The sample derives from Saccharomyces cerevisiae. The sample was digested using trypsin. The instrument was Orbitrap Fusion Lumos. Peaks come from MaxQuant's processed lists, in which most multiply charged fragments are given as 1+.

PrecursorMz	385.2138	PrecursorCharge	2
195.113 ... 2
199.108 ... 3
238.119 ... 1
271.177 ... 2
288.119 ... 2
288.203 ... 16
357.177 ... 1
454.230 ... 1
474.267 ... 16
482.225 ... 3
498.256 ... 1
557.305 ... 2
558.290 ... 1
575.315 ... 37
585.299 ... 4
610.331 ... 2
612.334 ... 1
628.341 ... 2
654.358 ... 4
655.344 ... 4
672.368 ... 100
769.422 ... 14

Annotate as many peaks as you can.
y2 +LR = 288.20, y4 +GE = 474.27, y5 +T = 575.32, y6 +P = 672.37, b2 +PP = 195.11, b5 +TGE = 482.23, y2-17 = 271.18, y5-18 = 557.31, y5-17 = 558.29, y6-18 = 654.36, y6-17 = 655.34, a5 = 454.23, precursor = 769.42, internal PT = 199.11, internal TGE = 288.12, internal PTGEL = 498.26

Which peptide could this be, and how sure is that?
PPTGELR [0.99]

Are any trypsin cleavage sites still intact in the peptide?
No site was missed.

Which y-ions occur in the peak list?
y2, y4, y5 and y6.

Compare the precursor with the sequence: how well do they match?
Taking 385.2138 as the calculated m/z, the error equals +0.1 ppm.

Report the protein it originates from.
Acetyl-CoA carboxylase (ACC1, Q00955), residues 1990 to 1996.